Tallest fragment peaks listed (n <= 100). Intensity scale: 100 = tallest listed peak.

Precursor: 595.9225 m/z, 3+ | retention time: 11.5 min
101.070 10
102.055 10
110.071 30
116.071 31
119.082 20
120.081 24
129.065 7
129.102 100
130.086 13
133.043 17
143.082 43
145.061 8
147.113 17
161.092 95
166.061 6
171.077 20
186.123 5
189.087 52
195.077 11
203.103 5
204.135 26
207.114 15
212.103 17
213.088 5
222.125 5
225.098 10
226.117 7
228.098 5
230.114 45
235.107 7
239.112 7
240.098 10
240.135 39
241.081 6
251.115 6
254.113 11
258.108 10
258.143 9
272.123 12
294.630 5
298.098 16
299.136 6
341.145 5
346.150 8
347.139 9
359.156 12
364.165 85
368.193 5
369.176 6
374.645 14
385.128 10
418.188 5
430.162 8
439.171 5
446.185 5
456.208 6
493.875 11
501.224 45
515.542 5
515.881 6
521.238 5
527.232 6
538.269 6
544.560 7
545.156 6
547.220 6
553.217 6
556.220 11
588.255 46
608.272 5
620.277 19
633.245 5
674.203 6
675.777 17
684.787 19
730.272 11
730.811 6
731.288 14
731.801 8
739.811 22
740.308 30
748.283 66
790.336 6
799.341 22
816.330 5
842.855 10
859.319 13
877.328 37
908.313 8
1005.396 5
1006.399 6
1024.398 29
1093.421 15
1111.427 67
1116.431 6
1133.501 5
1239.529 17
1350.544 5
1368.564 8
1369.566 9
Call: TSTQEKSFEC(cam)SHC(cam)GK (confident, 99%)
Elemental formula: C71H112N22O28S2 | Calculated monoisotopic mass: 1784.7458 Da | Mass error: -0.1 ppm | Bond coverage: 13 of 14 | Observed mass: 1784.746 Da
Explained peaks:
147.113: y1
204.135: y2
364.165: y3
501.224: y4
251.115: y4(2+)
588.255: y5
294.630: y5(2+)
748.283: y6
374.645: y6(2+)
877.328: y7
439.171: y7(2+)
1024.398: y8
1111.427: y9
556.220: y9(2+)
1239.529: y10
1368.564: y11
684.787: y11(2+)
799.341: y13(2+)
842.855: y14(2+)
189.087: b2
418.188: b4
129.102: y1-H2O
130.086: y1-NH3
186.123: y2-H2O
347.139: y3-NH3
730.272: y6-H2O
859.319: y7-H2O
430.162: y7-H2O(2+)
1006.399: y8-H2O
1093.421: y9-H2O
547.220: y9-H2O(2+)
1350.544: y11-H2O
675.777: y11-H2O(2+)
739.811: y12-H2O(2+)
740.308: y12-NH3(2+)
790.336: y13-H2O(2+)
171.077: b2-H2O
272.123: b3-H2O
161.092: a2
207.114: int(SF-CO)
212.103: int(TQ-H2O)
225.098: int(SH)
230.114: int(TQ)
235.107: int(SF)
240.098: int(QE-H2O)
240.135: int(EK-H2O)
258.108: int(QE)
258.143: int(EK)
298.098: int(HC(cam))
341.145: int(TQE-H2O)
359.156: int(TQE)
385.128: int(C(cam)SH)
446.185: int(STQE)
545.156: int(C(cam)SHC(cam))
101.070: immonium Q
102.055: immonium E
110.071: immonium H
120.081: immonium F
133.043: immonium C(cam)
1369.566: y11 iso1

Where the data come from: The sample: run type: standard. Fragmentation was carried out by HCD. The sample consists of synthetic peptides.